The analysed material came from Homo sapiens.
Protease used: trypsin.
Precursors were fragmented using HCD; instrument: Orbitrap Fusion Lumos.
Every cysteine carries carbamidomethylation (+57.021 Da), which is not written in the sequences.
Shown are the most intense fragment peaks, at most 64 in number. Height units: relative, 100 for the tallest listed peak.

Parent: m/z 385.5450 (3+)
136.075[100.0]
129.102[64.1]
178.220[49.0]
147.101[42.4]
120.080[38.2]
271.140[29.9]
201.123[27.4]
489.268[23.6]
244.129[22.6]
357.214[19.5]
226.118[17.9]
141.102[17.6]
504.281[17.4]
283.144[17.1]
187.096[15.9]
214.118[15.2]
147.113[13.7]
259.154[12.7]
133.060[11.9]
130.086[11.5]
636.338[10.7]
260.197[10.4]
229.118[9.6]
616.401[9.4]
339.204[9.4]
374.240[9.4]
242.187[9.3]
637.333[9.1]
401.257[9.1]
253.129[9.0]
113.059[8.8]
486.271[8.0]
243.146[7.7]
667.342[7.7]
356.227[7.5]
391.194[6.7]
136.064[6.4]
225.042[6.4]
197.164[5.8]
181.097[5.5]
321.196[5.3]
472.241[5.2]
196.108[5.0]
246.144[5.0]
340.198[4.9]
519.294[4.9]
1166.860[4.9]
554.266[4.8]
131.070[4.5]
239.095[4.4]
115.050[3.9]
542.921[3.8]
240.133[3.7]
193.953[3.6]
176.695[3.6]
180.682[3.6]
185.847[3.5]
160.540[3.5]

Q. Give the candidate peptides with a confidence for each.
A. LK(+114.04)YFDKLN (99%)

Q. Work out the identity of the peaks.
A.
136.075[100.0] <immonium Y>
129.102[64.1] <unknown>
178.220[49.0] <unknown>
147.101[42.4] <unknown>
120.080[38.2] <immonium F>
271.140[29.9] <unknown>
201.123[27.4] <unknown>
489.268[23.6] <y4+>
244.129[22.6] <unknown>
357.214[19.5] <y3-NH3+>
226.118[17.9] <unknown>
141.102[17.6] <unknown>
504.281[17.4] <internal FDKL>
283.144[17.1] <unknown>
187.096[15.9] <unknown>
214.118[15.2] <unknown>
147.113[13.7] <unknown>
259.154[12.7] <unknown>
133.060[11.9] <y1+>
130.086[11.5] <unknown>
636.338[10.7] <y5+>
260.197[10.4] <unknown>
229.118[9.6] <y2-NH3+>
616.401[9.4] <unknown>
339.204[9.4] <b2-NH3+>
374.240[9.4] <y3+>
242.187[9.3] <unknown>
637.333[9.1] <unknown>
401.257[9.1] <unknown>
253.129[9.0] <unknown>
113.059[8.8] <unknown>
486.271[8.0] <unknown>
243.146[7.7] <unknown>
667.342[7.7] <unknown>
356.227[7.5] <b2+>
391.194[6.7] <b5++>
136.064[6.4] <unknown>
225.042[6.4] <unknown>
197.164[5.8] <unknown>
181.097[5.5] <unknown>
321.196[5.3] <unknown>
472.241[5.2] <y4-NH3+>
196.108[5.0] <unknown>
246.144[5.0] <y2+>
340.198[4.9] <unknown>
519.294[4.9] <b3+>
1166.860[4.9] <unknown>
554.266[4.8] <unknown>
131.070[4.5] <unknown>
239.095[4.4] <unknown>
115.050[3.9] <y1-H2O+>
542.921[3.8] <unknown>
240.133[3.7] <unknown>
193.953[3.6] <unknown>
176.695[3.6] <unknown>
180.682[3.6] <unknown>
185.847[3.5] <unknown>
160.540[3.5] <unknown>

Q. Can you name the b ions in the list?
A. b2, b3 and b5.

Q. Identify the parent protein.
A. Peroxiredoxin-4 (PRDX4, Q13162), residues 264 to 271.

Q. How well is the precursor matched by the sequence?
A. Error in ppm: 0.0 (calculated m/z 385.5450).

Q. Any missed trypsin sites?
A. 1, namely after K6.